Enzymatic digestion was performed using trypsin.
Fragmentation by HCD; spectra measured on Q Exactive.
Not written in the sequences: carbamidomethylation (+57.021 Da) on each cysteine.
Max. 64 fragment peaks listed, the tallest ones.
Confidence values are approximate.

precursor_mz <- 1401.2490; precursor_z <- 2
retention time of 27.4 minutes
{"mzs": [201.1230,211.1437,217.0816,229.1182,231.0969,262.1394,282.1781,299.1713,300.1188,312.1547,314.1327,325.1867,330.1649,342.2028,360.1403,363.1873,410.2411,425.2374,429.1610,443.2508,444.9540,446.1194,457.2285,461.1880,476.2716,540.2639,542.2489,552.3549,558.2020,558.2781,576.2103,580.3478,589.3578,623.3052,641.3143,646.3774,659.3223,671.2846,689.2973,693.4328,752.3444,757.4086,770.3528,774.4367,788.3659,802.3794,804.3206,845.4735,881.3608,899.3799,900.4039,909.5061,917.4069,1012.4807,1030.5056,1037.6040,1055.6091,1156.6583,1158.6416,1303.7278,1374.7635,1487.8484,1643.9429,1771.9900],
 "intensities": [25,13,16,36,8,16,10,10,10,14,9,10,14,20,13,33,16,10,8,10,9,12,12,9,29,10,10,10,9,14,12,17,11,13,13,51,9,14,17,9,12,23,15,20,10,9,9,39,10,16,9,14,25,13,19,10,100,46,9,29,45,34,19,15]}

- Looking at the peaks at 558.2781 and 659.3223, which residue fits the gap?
  Observed 101.0442, residue mass 101.0477, matched to threonine (T).

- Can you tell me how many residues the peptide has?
  It has 27 residues.

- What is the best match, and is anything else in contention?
  DLLDTTEELGAGVIAFTPLAQGLLTDK, probability 0.99

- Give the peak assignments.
  262.1394 y2
363.1873 y3
476.2716 y4
589.3578 y5
646.3774 y6
774.4367 y7
845.4735 y8
1055.6091 y10
1156.6583 y11
1303.7278 y12
1374.7635 y13
1487.8484 y14
1643.9429 y16
1771.9900 y18
229.1182 b2
342.2028 b3
457.2285 b4
558.2781 b5
659.3223 b6
788.3659 b7
917.4069 b8
757.4086 y7-NH3
1037.6040 y10-H2O
540.2639 b5-H2O
641.3143 b6-H2O
770.3528 b7-H2O
1012.4807 b9-H2O
201.1230 a2
211.1437 int. PL
217.0816 int. DT
231.0969 int. TE
299.1713 int. QGL
312.1547 int. LDT-H2O
330.1649 int. LDT
360.1403 int. TEE
410.2411 int. PLAQ
443.2508 int. LLDT
461.1880 int. TTEE
580.3478 int. PLAQGL